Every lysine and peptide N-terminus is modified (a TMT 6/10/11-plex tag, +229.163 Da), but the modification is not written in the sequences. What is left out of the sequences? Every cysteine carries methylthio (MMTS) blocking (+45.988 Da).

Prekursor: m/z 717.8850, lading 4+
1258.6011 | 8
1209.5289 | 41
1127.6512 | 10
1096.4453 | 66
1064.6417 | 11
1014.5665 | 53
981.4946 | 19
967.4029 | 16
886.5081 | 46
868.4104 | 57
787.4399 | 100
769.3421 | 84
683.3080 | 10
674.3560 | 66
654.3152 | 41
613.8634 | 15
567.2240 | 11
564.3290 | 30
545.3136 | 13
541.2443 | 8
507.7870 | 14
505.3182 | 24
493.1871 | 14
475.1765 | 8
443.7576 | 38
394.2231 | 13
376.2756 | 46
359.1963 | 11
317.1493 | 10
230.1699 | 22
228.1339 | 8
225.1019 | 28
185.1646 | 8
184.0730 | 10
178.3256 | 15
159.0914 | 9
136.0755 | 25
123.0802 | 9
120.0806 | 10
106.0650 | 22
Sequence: SEVELVQIVIDGVNYLVDCEK (99%)
Chemical formula: C121[13C]8H212N26[15N]2O40S2; Calculated monoisotopic mass: 2867.5066 Da; Explained intensity: 59%; Backbone bonds with an ion: 13 of 20; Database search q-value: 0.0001; Protein match: Creatine kinase S-type, mitochondrial (Ckmt2, Q6P8J7); Taxon: Mus musculus; Precursor neutral mass: 2867.511 Da; Residues whose order the peaks leave open: S1-V3, V9-V13, N14-Y15
Labelled peaks: 136.0755 imm. Y | 228.1339 VQ internal | 230.1699 cleaved tag | 376.2756 y1 | 505.3182 y2 | 545.3136 b3 | 654.3152 y3 | 674.3560 b4 | 769.3421 y4 | 787.4399 b5 | 868.4104 y5 | 886.5081 b6 | 981.4946 y6 | 1014.5665 b7 | 1127.6512 b8 | 1258.6011 y8

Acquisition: The analysed material came from Mus musculus. Digested with trypsin. Recorded on Orbitrap Fusion Lumos.